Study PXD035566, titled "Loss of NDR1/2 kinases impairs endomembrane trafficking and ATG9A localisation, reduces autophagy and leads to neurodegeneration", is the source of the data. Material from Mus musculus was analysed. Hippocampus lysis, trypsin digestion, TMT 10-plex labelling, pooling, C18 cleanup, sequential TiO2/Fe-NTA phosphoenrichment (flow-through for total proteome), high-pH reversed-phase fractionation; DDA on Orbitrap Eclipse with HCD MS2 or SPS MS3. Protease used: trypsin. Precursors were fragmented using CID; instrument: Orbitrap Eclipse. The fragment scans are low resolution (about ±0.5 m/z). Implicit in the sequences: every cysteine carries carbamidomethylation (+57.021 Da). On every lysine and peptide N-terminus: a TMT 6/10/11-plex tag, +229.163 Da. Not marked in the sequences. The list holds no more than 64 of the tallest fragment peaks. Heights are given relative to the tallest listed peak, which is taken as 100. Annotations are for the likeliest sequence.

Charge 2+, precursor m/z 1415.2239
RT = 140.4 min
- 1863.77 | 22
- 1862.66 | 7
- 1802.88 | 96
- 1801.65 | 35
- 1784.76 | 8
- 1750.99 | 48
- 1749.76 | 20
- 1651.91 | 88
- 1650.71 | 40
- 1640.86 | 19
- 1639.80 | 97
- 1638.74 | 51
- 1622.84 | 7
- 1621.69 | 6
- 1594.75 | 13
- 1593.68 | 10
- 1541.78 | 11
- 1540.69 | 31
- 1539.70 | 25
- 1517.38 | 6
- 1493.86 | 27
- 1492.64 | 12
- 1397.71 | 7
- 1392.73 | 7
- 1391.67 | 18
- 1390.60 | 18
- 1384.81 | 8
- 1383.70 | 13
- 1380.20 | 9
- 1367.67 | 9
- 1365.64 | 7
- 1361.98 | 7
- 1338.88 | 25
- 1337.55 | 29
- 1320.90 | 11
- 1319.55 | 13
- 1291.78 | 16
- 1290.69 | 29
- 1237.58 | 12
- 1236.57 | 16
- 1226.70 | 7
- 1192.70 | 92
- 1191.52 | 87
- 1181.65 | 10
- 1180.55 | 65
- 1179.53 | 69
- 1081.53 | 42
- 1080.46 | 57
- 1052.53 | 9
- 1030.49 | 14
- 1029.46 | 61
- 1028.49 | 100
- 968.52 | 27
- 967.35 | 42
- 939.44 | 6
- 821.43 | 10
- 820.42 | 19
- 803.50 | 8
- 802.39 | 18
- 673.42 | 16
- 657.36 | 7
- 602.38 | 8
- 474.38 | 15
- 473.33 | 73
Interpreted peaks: {"473.33": "y2", "474.38": "y2 M+1", "602.38": "y3", "657.36": "b4", "673.42": "y4", "802.39": "y5", "803.50": "y5 M+1", "820.42": "b5", "821.43": "b5 M+1", "939.44": "a6", "967.35": "b6", "968.52": "b6 M+1", "1028.49": "y7", "1029.46": "y7 M+1", "1052.53": "a7", "1080.46": "b7", "1081.53": "b7 M+1", "1179.53": "b8", "1191.52": "y8", "1236.57": "b9", "1237.58": "b9 M+1", "1290.69": "y9", "1291.78": "y9 M+1", "1319.55": "b10-H2O", "1337.55": "b10", "1390.60": "b11-H2O", "1391.67": "b11-H2O M+1", "1492.64": "y11", "1539.70": "b12", "1593.68": "y12", "1621.69": "b13-NH3", "1622.84": "b13-NH3 M+1", "1638.74": "b13", "1650.71": "y13", "1749.76": "y14", "1784.76": "b14-NH3"}
Best match: DPNTYFIVGTAMVYPEEAEPK
Estimated confidence: 99%
Modifications: only the fixed ones; Calculated monoisotopic mass: 2828.4348 Da; Mass error: -0.6 ppm; Matched intensity: 56%; Bonds covered: 14 of 20; From protein: DNA damage-binding protein 1 (Ddb1, Q3U1J4)